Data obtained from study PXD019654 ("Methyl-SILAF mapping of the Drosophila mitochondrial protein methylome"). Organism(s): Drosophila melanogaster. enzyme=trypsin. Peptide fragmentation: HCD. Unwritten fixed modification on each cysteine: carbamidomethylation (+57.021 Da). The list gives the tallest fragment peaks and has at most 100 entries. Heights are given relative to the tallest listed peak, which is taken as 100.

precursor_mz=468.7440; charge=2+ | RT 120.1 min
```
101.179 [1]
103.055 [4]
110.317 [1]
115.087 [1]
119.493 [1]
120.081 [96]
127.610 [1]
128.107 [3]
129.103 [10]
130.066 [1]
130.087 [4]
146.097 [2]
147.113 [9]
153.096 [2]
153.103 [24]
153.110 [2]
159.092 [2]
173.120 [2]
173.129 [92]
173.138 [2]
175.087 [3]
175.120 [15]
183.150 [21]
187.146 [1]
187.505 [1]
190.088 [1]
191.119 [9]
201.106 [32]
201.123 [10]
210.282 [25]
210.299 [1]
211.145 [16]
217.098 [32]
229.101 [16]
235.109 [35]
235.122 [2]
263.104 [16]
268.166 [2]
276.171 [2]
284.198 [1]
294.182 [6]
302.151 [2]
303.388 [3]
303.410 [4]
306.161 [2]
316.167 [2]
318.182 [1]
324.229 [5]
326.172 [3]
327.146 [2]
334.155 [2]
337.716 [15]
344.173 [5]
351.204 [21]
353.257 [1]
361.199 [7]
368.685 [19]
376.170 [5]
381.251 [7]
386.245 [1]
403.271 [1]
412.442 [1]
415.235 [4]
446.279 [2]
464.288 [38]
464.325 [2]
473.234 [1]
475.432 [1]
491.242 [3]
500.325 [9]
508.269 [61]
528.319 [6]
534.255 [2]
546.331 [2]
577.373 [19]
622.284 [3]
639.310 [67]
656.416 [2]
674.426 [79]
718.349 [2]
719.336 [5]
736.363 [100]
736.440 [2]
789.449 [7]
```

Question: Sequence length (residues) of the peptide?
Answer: A total of 7 residues.

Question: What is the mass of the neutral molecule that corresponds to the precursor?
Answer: 935.473 Da, obtained as 2 × (m/z − 1.00728).

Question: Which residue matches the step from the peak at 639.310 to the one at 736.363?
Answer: The residue matching the gap of 97.053 is proline (P), residue mass 97.053.

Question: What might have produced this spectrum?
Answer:
  SLPMFWR 95%

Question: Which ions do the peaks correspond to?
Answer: immonium F at 120.08; immonium W at 159.09; a2 at 173.13; y1 at 175.12; int LP-CO at 183.15; int PM-CO at 201.11; b2 at 201.12; int LP at 211.15; int PM at 229.10; int FW-CO at 306.16; int FW at 334.16; y2-NH3 at 344.17; y2 at 361.20; y5++ at 368.69; int PMF at 376.17; y3-NH3 at 491.24; y3 at 508.27; y4-NH3 at 622.28; y4 at 639.31; y5-NH3 at 719.34; y5 at 736.36

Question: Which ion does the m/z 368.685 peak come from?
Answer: The peak at m/z 368.685 is assigned to y5++, which represents the last 5 residues (PMFWR), charge 2+.

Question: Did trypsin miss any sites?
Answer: None present.